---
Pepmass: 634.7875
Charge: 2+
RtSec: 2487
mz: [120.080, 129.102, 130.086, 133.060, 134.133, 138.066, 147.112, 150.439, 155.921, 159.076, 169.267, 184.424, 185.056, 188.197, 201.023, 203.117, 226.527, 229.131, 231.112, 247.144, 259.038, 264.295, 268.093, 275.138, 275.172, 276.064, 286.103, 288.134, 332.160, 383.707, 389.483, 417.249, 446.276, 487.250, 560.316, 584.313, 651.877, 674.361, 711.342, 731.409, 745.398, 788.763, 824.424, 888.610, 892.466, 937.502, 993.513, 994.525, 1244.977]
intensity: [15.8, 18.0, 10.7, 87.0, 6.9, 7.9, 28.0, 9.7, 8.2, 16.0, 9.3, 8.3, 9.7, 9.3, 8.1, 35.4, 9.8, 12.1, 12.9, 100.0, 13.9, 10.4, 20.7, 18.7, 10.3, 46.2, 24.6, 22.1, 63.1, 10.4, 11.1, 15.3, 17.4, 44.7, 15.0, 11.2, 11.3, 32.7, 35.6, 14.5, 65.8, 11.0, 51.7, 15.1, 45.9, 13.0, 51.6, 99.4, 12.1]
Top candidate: DC[+57.0215]TFANNWLK
Assignment confidence: 0.99
Modifications: carbamidomethylation on C2 | Chemical formula: C56H81N15O17S | Explained intensity: 28% | Cleavages seen: 7 of 9 | Protein: PpiC-type peptidyl-prolyl cis-trans isomerase (Fjoh_1949, A5FII5) | Position in protein: 465-474 | Observed mass: 1267.560 Da
What each peak is: 745.40 -> y6 | 993.51 -> y8 | 276.06 -> b2 | 892.47 -> y7 | 674.36 -> y5 | 147.11 -> y1 | 129.10 -> y1-H2O | 446.28 -> y3 | 120.08 -> immonium F | 560.32 -> y4 | 130.09 -> y1-NH3

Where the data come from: The sample originates from Flavobacterium johnsoniae UW101. The sample: strain: UW101; extract: SDS-PAGE gel bands, trypsin digest. The proteins had been digested by trypsin. The instrument in this experiment was Orbitrap Fusion Lumos.